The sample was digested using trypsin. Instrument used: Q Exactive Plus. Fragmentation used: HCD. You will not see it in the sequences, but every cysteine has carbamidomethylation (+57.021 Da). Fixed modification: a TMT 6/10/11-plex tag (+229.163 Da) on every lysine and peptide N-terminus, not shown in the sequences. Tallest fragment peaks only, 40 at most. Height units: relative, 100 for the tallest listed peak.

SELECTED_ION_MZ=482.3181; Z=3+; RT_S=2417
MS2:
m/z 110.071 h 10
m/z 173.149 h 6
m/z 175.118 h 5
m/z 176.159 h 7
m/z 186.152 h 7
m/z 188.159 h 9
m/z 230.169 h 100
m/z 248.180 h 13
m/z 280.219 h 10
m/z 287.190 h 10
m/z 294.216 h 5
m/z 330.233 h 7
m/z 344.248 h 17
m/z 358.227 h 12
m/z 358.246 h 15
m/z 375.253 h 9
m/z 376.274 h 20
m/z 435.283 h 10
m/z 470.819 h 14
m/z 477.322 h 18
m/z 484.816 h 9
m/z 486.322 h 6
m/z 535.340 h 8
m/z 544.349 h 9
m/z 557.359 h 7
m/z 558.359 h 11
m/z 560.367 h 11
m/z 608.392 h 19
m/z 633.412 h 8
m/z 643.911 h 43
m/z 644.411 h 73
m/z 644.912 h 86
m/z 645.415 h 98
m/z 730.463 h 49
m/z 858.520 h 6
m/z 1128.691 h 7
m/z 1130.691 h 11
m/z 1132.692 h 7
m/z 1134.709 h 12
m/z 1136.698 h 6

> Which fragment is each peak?
376.27 y(1), 477.32 y(2), 633.41 y(4), 730.46 y(5), 287.19 b(1), 358.23 b(2), 358.25 b(3)^2, 435.28 b(5)^2, 484.82 b(6)^2, 535.34 b(7)^2, 330.23 a(2), 230.17 intact tag

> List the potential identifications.
- GAKPGVTK - 0.99